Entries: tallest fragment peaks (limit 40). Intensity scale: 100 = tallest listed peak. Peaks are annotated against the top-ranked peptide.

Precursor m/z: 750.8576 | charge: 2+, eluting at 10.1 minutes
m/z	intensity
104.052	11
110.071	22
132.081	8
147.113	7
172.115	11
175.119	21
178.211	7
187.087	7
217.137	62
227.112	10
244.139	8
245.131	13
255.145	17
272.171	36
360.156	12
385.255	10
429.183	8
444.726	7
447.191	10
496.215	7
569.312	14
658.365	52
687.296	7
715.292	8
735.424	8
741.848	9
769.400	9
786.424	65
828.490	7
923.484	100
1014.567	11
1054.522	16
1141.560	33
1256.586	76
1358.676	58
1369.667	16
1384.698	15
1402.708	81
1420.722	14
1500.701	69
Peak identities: {"Imm-M": 104.052, "Imm-H": 110.071, "y(1)": 175.119, "a(2)": 217.137, "b(2)": 245.131, "y(2)-NH3": 255.145, "y(2)": 272.171, "b(3)": 360.156, "y(3)": 385.255, "b(4)-H2O": 429.183, "b(4)": 447.191, "y(5)": 658.365, "a(6)": 687.296, "b(6)": 715.292, "precursor-H2O 2+": 741.848, "y(6)-NH3": 769.400, "y(6)": 786.424, "y(7)": 923.484, "y(8)": 1054.522, "y(9)": 1141.560, "y(10)": 1256.586, "y(11)": 1369.667, "precursor": 1500.701}
Suggested sequence: MIDSMHQSWLPR (secure, 99%)
Share of listed intensity explained: 71%
Backbone bonds with an ion: 10 of 11
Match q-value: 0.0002
Measured neutral mass: 1499.701 Da
Residues the ladder does not order: S8-W9

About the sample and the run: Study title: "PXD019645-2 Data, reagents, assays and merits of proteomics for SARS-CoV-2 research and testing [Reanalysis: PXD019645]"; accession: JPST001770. Protein cleavage by trypsin. The mass spectrometer used for acquisition was Orbitrap Fusion Lumos.